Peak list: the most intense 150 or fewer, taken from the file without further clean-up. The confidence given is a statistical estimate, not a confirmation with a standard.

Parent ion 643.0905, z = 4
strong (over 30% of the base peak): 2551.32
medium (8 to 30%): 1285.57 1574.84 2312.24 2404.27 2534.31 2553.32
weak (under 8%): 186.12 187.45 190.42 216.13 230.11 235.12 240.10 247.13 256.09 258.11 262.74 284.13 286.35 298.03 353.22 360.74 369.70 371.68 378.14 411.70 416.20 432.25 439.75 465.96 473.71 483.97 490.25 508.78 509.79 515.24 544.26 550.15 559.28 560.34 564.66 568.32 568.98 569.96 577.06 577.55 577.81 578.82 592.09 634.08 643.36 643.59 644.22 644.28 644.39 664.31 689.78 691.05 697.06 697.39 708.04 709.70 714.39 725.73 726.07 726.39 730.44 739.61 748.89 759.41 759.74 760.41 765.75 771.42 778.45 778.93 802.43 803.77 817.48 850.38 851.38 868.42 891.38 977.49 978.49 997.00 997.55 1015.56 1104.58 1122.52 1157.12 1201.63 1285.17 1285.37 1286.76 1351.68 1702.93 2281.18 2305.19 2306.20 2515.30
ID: QEHSKAWKGTSKPGTESGLKGKVE
Estimated confidence: 0.90
Formula: C111H181N33O37 | Calculated monoisotopic mass: 2568.3296 Da | Matched intensity: 25% | Bond coverage: 12 of 23 | From protein: Leucine zipper protein 1 (LUZP1, Q86V48) | Location: 482-505 | Organism: Homo sapiens | Observed mass: 2568.333 Da | Residues the ladder does not order: Q1-E2, S4-W7, T10-K12, G14-E16, G18-L19, G21-K22, V23-E24
Peak assignments: 187.45 [y5+++]; 230.11 [a2]; 240.10 [b2-H2O]; 247.13 [y2]; 258.11 [b2]; 378.14 [b3-NH3]; 432.25 [y4]; 560.34 [y5]; 568.32 [y17+++]; 578.82 [y22++++]; 664.31 [b6-NH3]; 725.73 [y21+++]; 726.07 [y21+++ isotope]; 730.44 [y7]; 759.41 [y15++]; 771.42 [y22+++]; 778.93 [y16-H2O++]; 817.48 [y8]; 850.38 [b7-NH3]; 851.38 [b7-NH3 isotope]; 868.42 [b16-NH3++]; 977.49 [b8-H2O]; 978.49 [b8-H2O isotope]; 997.00 [b19-NH3++]; 1104.58 [y11]; 1201.63 [y12]; 1285.17 [precursor++]; 1351.68 [b12-NH3]; 1574.84 [y16]; 1702.93 [y17]; 2305.19 [b22-H2O]; 2306.20 [b22-H2O isotope]; 2312.24 [y22]; 2404.27 [b23-H2O]

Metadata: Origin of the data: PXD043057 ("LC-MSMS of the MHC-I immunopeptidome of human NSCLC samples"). In terms of species, the sample is from Homo sapiens. Proteogenomic study of the MHC class I immunopeptidome of primary non-small cell lung cancer tumors, using sample-specific RNA-seq databases to identify MHC I-associated peptides and classify them as mutated or unmutated tumor antigens. All runs are tumor samples from individual patients, some injected twice, with no treatment or control groups. Experimental condition: material: lung tumor tissue; clinical group: non-small cell lung carcinoma; extract: MHC class I immunoprecipitation (W6/32), eluted peptides. No protease was used to prepare these peptides. The measurements were made on orbitrap.